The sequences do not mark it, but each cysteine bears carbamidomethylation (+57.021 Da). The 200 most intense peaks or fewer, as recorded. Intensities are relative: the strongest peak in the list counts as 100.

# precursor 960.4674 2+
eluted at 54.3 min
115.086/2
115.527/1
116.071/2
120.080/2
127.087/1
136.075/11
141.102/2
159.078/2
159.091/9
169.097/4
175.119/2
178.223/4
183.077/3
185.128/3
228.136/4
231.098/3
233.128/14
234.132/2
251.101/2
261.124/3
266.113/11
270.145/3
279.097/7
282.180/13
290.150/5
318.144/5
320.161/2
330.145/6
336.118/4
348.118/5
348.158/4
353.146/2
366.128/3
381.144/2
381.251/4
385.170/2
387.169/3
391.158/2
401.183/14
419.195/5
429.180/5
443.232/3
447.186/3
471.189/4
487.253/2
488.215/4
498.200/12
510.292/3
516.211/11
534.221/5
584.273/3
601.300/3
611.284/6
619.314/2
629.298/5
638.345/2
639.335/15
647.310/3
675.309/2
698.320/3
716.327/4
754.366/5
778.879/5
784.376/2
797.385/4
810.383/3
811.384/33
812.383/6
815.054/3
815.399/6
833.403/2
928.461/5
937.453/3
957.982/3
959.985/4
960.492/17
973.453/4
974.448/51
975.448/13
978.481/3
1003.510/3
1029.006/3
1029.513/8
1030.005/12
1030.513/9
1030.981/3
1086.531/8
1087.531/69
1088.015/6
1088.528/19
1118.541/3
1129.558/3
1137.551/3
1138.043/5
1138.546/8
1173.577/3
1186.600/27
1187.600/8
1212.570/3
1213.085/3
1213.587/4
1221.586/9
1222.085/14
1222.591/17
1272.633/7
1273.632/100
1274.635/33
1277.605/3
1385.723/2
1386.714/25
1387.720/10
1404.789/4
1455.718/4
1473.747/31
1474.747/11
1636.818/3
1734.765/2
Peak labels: y1 +R(+10.01) at 185.128; y2 +P at 282.180; y3 +V at 381.251; y4 +E at 510.292; y5 +E at 639.335; y6 +D at 754.366; y7 +G at 811.384; y8 +Y at 974.448; y9 +L at 1087.531; y10 +V at 1186.600; y11 +S at 1273.632; y12 +I at 1386.714; y13 +S at 1473.747; y14 +Y at 1636.818; b4 at 447.186; b5 +S at 534.221; b6 +I at 647.310; b8 +SV at 833.403; b3-H2O at 266.113; b4-H2O at 429.180; b5-H2O at 516.211; b6-H2O at 629.298; b7-H2O at 716.327; b8-H2O at 815.399; a2 at 159.078; a4 at 419.195; a6 at 619.314; PY-CO internal at 233.128; YS internal at 251.101; PY internal at 261.124; GPY internal at 318.144; PYS-H2O internal at 330.145; YGD internal at 336.118; PYS internal at 348.158; immonium Y at 136.075; PY-CO internal iso1 at 234.132; y7 iso1 at 812.383; y8 iso1 at 975.448; y9 iso1 at 1088.528; y10 iso1 at 1187.600; y11 iso1 at 1274.635; y12 iso1 at 1387.720; y13 iso1 at 1474.747
Plausible peptides:
  EGPYSISVLYGDEEVPR(+10.01) - very high
Modifications: a heavy SILAC label on R17
Species: Homo sapiens
Measured neutral mass: 1918.920 Da
Residues the ladder does not order: E1-P3

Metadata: Sample organism: Homo sapiens. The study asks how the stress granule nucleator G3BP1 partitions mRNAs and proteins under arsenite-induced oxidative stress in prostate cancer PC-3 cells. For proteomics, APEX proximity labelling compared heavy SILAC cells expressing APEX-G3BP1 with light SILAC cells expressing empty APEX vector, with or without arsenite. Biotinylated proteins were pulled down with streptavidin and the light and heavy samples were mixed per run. Recorded for this sample: strain: PC-3; material: cells; extract: streptavidin pull-down of APEX-biotinylated proteins; silac mix: light empty-vector APEX control and heavy APEX-G3BP1. enzyme=trypsin. The measurements used Orbitrap Fusion Lumos as the mass spectrometer and HCD for fragmentation.